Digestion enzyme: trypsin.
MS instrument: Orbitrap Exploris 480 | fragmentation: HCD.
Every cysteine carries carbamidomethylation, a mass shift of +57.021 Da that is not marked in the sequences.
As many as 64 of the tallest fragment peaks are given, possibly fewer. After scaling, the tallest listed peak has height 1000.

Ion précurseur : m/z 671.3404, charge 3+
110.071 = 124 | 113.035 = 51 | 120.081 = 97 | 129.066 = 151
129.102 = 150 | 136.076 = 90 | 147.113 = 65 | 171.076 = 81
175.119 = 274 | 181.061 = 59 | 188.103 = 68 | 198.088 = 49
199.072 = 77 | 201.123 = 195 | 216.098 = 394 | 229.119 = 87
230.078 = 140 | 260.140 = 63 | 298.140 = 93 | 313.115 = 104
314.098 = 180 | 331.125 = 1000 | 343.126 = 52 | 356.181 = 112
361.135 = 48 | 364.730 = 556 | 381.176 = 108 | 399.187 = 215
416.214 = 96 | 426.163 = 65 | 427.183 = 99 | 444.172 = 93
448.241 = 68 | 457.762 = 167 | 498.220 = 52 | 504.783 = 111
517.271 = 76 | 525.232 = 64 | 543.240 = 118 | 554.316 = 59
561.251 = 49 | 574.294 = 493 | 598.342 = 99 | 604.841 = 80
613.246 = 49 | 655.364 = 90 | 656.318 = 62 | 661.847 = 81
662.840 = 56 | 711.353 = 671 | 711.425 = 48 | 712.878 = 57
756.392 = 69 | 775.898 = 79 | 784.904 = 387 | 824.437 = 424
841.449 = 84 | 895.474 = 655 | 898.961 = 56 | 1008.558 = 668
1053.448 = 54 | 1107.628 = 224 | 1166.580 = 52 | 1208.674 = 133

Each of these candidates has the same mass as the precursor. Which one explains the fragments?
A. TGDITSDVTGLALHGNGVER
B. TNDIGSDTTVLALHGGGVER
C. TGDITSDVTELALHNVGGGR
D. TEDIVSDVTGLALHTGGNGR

TNDIGSDTTVLALHGGGVER, choice B. b and y ions that find a matching peak: 2 for A, 22 for B, 1 for C and 1 for D.

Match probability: 99%
Assigned peaks: y1 +R 175.12, y5 517.27, y6 +G 574.29, y7 +H 711.35, y7++ 356.18, y8 +L 824.44, y9 +A 895.47, y9++ 448.24, y10 +L 1008.56, y10++ 504.78, y11 +V 1107.63, y11++ 554.32, y12 +T 1208.67, y12++ 604.84, y13++ +T 655.36, y14++ +D 712.88, y15++ +S 756.39, y16++ +G 784.90, y17++ +I 841.45, y18++ +D 898.96, b2 +TN 216.10, b3 +D 331.13, y16-H2O++ 775.90, b2-H2O 198.09, b2-NH3 199.07, b3-H2O 313.12, b3-NH3 314.10, b4-NH3 427.18, a2 188.10, internal TV 201.12, internal DI 229.12, internal ND 230.08, internal GSDT 361.14, Imm-H 110.07